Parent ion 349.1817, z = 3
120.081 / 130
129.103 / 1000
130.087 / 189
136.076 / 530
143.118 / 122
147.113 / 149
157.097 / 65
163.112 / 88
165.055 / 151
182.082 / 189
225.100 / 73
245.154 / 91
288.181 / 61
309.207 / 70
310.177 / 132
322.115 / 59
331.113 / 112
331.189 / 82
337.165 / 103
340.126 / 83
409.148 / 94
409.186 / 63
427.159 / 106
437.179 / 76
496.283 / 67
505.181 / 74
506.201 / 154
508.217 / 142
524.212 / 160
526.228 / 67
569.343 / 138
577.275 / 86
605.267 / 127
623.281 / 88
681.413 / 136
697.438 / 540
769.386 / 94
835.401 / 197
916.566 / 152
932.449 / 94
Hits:
* LPSDHSVKY [0.99]
Elemental formula: C47H72N12O15
Explained intensity: 20%
Fragment annotation: 136.076 (immonium Y); 835.401 (y7); 182.082 (y1); 310.177 (y2); 932.449 (y8); 496.283 (y4)

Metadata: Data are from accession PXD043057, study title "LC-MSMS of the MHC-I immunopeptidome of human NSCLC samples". The analysed material came from Homo sapiens. The sample: material: lung tumor tissue; clinical group: non-small cell lung carcinoma; extract: MHC class I immunoprecipitation (W6/32), eluted peptides. The experiment did not involve protease digestion of the sample. MS used: orbitrap.